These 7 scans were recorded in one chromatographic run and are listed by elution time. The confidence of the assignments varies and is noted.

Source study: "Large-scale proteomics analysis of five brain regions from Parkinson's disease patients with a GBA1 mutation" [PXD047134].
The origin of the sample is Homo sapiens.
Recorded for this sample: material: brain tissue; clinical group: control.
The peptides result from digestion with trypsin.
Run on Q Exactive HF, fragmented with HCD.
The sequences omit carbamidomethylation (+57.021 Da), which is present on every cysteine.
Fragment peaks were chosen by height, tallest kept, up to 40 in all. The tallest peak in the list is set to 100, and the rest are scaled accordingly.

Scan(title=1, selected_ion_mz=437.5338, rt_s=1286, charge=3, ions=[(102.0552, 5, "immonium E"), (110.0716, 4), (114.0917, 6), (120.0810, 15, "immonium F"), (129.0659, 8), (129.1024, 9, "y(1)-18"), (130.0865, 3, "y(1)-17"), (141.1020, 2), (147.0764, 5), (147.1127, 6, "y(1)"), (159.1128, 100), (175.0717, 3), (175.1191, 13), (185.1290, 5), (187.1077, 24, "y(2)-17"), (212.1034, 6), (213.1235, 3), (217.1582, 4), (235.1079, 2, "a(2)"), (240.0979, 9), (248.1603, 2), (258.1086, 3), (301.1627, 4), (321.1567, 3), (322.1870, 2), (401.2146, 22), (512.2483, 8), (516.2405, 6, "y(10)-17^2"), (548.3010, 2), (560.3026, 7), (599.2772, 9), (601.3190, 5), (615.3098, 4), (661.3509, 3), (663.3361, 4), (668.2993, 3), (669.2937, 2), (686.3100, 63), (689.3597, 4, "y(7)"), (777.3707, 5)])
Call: FDEETAN(+0.98)NKGGK, probability 25%; or FDEETANN(+0.98)KGGK, probability 20%
These differ only in where the modification sits.

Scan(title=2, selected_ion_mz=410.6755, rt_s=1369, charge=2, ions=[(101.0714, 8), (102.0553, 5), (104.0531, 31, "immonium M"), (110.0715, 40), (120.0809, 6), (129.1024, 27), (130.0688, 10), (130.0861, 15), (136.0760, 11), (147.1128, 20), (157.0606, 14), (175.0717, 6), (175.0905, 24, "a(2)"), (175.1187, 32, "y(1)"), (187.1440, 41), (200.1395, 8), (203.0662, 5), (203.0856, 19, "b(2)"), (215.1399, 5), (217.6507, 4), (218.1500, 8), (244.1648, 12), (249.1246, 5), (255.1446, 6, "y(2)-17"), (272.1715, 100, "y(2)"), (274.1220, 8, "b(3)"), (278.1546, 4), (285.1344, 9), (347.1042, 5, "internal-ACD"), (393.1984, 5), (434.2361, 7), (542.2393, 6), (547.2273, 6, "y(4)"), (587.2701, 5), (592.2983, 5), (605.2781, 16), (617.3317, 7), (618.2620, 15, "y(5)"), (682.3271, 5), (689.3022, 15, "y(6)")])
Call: MAACDPR, probability 98%

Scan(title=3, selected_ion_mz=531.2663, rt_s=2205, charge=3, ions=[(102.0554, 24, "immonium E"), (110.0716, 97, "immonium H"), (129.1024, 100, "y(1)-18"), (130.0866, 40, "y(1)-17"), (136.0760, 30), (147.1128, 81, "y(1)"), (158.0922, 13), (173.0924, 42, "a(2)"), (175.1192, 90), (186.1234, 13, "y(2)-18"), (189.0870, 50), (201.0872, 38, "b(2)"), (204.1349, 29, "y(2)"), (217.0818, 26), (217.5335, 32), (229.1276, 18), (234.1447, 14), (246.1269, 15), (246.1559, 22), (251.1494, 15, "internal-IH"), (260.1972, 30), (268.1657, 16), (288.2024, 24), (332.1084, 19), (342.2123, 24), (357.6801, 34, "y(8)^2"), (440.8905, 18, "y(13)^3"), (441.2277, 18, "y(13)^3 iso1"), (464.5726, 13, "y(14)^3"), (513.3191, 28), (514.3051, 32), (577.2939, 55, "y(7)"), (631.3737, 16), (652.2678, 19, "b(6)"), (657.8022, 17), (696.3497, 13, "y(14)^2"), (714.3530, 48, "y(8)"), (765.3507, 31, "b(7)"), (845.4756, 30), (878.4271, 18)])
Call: AEAHENIIHGSGATGK, probability 90%

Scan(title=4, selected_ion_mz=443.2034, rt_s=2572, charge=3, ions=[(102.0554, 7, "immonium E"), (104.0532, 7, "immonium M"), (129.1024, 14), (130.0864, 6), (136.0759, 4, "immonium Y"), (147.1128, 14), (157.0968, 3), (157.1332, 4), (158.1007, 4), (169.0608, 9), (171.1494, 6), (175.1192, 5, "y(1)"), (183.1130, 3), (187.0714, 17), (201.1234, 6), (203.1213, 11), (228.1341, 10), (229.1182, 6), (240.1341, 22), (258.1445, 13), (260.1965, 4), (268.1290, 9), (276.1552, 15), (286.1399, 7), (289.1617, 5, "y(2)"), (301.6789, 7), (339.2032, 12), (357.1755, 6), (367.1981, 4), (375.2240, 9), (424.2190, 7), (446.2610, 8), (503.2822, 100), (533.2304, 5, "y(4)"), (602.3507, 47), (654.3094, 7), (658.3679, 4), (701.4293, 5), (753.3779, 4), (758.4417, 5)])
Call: KGSYMEVEDNR, probability 60%

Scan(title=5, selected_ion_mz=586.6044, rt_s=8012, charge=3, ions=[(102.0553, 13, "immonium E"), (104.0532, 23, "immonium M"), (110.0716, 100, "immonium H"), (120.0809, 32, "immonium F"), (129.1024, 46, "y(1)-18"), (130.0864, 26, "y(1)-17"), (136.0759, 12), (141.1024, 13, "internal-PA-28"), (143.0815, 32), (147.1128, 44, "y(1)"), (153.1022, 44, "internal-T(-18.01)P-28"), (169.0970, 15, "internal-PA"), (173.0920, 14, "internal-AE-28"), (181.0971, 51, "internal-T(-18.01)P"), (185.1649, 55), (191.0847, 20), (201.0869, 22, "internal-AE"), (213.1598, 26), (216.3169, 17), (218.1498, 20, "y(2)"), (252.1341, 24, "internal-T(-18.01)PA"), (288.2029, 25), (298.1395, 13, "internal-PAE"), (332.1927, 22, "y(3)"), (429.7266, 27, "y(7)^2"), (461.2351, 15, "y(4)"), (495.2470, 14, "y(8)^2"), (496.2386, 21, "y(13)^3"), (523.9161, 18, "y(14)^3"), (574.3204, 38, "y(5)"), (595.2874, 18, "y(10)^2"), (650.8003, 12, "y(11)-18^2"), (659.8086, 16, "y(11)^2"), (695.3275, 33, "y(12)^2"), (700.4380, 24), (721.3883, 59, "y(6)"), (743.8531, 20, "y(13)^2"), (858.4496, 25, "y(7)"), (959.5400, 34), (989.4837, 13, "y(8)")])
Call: GMT(-18.01)PAEAEMHFLENAK, probability 85%

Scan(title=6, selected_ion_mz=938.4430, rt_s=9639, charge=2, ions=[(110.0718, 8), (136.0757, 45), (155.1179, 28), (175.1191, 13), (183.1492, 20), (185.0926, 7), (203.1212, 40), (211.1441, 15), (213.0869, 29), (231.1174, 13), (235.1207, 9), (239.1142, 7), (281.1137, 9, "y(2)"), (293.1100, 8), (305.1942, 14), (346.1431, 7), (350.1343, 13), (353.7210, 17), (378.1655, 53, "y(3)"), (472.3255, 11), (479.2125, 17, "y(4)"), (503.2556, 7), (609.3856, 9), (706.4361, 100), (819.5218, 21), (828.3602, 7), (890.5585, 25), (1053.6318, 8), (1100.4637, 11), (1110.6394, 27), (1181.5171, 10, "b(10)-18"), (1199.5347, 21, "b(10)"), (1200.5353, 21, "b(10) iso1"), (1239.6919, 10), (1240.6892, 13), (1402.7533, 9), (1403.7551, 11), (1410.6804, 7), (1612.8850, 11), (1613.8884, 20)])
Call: ELEPTLEEEEVVTPDF, probability 90%

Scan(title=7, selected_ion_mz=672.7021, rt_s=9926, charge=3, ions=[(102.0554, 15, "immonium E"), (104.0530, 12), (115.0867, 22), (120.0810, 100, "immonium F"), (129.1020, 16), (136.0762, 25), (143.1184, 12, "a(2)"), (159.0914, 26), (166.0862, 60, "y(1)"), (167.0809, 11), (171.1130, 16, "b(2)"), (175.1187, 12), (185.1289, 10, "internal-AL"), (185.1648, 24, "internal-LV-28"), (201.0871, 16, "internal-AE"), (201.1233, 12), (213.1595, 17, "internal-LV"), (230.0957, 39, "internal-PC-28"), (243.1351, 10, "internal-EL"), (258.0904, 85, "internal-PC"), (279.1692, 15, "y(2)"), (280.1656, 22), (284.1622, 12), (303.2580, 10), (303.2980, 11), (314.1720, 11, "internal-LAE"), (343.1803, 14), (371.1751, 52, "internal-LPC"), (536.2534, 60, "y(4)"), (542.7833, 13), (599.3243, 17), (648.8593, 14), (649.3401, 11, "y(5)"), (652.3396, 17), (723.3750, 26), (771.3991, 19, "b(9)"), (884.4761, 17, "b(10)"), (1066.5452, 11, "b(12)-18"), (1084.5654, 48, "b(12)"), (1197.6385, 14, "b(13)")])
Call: LGSGSVQAALAELVALPCLF, probability 90%